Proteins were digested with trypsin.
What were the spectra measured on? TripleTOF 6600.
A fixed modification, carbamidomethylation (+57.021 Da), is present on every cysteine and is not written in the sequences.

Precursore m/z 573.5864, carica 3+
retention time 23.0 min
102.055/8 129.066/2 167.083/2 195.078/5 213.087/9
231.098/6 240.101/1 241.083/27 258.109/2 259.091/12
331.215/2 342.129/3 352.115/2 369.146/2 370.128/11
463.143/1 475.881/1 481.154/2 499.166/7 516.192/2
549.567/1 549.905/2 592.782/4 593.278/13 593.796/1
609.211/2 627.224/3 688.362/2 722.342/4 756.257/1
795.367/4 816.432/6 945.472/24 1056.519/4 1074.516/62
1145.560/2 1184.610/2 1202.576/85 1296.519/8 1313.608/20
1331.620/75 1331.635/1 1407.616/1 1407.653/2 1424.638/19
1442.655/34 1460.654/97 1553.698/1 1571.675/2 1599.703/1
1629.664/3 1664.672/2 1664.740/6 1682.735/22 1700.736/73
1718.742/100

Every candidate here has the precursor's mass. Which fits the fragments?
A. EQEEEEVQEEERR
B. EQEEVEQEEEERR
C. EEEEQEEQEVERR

C
For the b and y ions, the match counts are 6 for A, 4 for B and 10 for C.

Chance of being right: 99%
Ion assignments: 331.215 (y(2)) | 688.362 (y(5)) | 816.432 (y(6)) | 945.472 (y(7)) | 1074.516 (y(8)) | 1202.576 (y(9)) | 1331.620 (y(10)) | 1460.654 (y(11)) | 795.367 (y(12)^2) | 259.091 (b(2)) | 1056.519 (y(8)-H2O) | 592.782 (y(9)-H2O^2) | 593.278 (y(9)-NH3^2) | 1313.608 (y(10)-H2O) | 1442.655 (y(11)-H2O) | 1571.675 (y(12)-H2O) | 241.083 (b(2)-H2O) | 370.128 (b(3)-H2O) | 499.166 (b(4)-H2O) | 627.224 (b(5)-H2O) | 756.257 (b(6)-H2O) | 102.055 (a(1)) | 231.098 (a(2)) | 1718.742 (precursor) | 258.109 (int EQ) | 516.192 (int EEEQ)